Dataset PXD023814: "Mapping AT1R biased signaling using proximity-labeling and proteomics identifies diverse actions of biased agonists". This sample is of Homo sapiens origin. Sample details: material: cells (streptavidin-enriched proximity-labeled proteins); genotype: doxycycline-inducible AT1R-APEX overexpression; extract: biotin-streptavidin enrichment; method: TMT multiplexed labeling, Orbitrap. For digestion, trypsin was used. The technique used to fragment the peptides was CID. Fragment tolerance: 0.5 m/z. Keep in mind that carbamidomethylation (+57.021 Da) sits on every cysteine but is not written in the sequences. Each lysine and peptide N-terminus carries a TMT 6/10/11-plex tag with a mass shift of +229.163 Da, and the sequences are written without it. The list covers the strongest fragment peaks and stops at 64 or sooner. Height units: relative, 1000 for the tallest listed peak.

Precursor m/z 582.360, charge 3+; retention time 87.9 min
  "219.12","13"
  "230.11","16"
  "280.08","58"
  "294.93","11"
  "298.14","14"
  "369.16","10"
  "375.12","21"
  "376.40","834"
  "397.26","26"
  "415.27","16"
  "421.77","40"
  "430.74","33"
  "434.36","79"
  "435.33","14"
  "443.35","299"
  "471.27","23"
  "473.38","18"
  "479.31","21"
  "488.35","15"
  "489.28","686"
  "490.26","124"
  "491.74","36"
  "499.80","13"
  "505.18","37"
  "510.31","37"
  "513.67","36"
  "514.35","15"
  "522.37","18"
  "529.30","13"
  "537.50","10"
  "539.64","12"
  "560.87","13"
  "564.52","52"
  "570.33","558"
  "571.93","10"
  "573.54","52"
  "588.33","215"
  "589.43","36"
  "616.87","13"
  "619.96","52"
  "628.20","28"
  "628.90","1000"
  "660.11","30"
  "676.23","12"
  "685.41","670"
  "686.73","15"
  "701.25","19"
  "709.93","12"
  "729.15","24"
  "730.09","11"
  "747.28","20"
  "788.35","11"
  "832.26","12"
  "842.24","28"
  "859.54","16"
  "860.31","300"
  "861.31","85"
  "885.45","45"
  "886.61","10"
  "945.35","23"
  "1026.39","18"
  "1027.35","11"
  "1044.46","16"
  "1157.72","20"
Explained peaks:
m/z 376.40: y1 +K
m/z 489.28: y2 +L
m/z 588.33: y3 +V
m/z 885.45: y6 +PSL
m/z 443.35: y6++
m/z 660.11: b4
m/z 747.28: b5 +S
m/z 860.31: b6 +L
m/z 430.74: b6++
m/z 479.31: b7++ +P
m/z 1157.72: b9 +SL
m/z 628.90: b10++ +V
m/z 685.41: b11++ +L
m/z 471.27: y2-H2O
m/z 434.36: y6-H2O++
m/z 729.15: b5-H2O
m/z 421.77: b6-H2O++
m/z 513.67: b8-H2O++
m/z 619.96: b10-H2O++
m/z 570.33: y3-H2O or b9-H2O++
m/z 490.26: y2 13C
m/z 589.43: y3 13C
m/z 730.09: b5-H2O 13C
m/z 861.31: b6 13C
m/z 886.61: y6 13C
Peptide call: ALDMSLPSLVLK 99%
PTMs: only the fixed ones
Elemental formula: C74[13C]8H143N15[15N]2O21S
Calculated mass: 1744.0574 Da
Intensity explained: 87%
Bond coverage: 7 of 11
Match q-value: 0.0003
Measured neutral mass: 1744.058 Da
Stretches of unproven order: A1-M4, S8-L9